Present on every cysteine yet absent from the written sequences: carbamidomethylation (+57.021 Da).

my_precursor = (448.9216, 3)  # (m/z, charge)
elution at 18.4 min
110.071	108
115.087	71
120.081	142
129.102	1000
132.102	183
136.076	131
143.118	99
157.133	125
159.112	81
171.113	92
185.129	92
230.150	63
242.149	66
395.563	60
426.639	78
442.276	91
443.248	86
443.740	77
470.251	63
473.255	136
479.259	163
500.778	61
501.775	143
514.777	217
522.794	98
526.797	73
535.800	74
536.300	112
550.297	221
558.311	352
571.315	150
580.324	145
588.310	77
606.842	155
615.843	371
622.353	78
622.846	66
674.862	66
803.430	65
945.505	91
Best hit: TKAVAASKERNGL, strong, 90%
Mods: none
Monoisotopic mass: 1343.7521 Da
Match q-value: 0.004
Protein match: Histone H1.5 (H1-5, P16401)
Location: 48-60
Protein's organism: Homo sapiens
Precursor neutral mass: 1343.743 Da
Specificity: one end was not made by the enzyme
Fragment annotation: 132.102 [y1]; 588.310 [y5]; 803.430 [y7]; 945.505 [y9]; 473.255 [y9 2+]; 522.794 [y10 2+]; 558.311 [y11 2+]; 622.353 [y12 2+]; 230.150 [b2]; 171.113 [y2-H2O]; 443.248 [prec-NH3 3+]; 242.149 [int AVA]

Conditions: Species: Homo sapiens. Recorded for this sample: material: prefrontal cortex, sarkosyl-insoluble filament extract; clinical group: FTLD-TDP type C; extract: sarkosyl-insoluble, chymotrypsin digest; fraction: 4. The digest was prepared with chymotrypsin. Mass spectrometer Q Exactive Plus, fragmentation HCD.